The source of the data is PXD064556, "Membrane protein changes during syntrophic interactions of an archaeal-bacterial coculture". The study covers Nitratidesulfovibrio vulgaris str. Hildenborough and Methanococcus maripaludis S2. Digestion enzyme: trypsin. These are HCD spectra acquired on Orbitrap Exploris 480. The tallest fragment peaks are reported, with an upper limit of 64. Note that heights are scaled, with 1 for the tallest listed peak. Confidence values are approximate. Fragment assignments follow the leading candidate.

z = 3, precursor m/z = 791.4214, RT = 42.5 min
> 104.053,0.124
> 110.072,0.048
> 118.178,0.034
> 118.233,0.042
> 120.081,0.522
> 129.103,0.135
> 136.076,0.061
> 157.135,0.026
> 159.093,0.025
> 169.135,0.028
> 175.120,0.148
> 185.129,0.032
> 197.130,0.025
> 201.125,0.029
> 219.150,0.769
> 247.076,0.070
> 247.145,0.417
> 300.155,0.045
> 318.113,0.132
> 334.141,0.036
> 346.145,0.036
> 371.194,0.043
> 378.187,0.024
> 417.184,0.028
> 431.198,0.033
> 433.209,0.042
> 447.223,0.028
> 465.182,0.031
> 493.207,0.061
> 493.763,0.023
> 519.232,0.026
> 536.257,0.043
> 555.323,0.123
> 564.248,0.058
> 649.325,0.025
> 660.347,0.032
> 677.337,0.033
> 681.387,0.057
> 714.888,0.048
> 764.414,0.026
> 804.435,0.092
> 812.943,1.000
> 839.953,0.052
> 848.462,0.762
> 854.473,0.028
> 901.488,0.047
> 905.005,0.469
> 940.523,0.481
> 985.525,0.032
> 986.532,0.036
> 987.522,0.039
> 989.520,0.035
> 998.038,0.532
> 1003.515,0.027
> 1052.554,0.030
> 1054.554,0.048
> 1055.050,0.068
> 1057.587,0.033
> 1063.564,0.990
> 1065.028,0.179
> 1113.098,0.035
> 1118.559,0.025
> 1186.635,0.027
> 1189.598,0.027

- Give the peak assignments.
  175.120 is y1, 854.473 is y7, 555.323 is y9 2+, 714.888 is y12 2+, 764.414 is y13 2+, 812.943 is y14 2+, 848.462 is y15 2+, 905.005 is y16 2+, 940.523 is y17 2+, 998.038 is y18 2+, 1063.564 is y19 2+, 1113.098 is y20 2+, 247.145 is b2, 378.187 is b3, 564.248 is b5, 677.337 is b6, 804.435 is y14-NH3 2+, 839.953 is y15-NH3 2+, 989.520 is y18-NH3 2+, 1054.554 is y19-H2O 2+, 1055.050 is y19-NH3 2+, 219.150 is a2, 536.257 is a5, 157.135 is int(AL-CO), 169.135 is int(PV-CO), 185.129 is int(AL), 197.130 is int(PV), 201.125 is int(TV), 247.076 is int(MD), 300.155 is int(DAL), 318.113 is int(MDA), 346.145 is int(VMD), 371.194 is int(DALA), 417.184 is int(VMDA), 431.198 is int(MDAL), 104.053 is M immonium, 110.072 is H immonium, 120.081 is F immonium, 159.093 is W immonium

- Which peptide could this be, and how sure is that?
  FVMDALAPVFGDRVWTVVGHR, almost certain

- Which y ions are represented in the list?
  y1, y7, y9, y12, y13, y14, y15, y16, y17, y18, y19 and y20.

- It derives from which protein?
  Bifunctional protein GlmU (glmU, Q728D5, Nitratidesulfovibrio vulgaris), residues 37 to 57.

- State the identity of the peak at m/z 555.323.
  m/z 555.323 is labelled y9 2+, which refers to the last 9 residues (RVWTVVGHR), charge 2+.

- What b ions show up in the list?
  b2, b3, b5 and b6.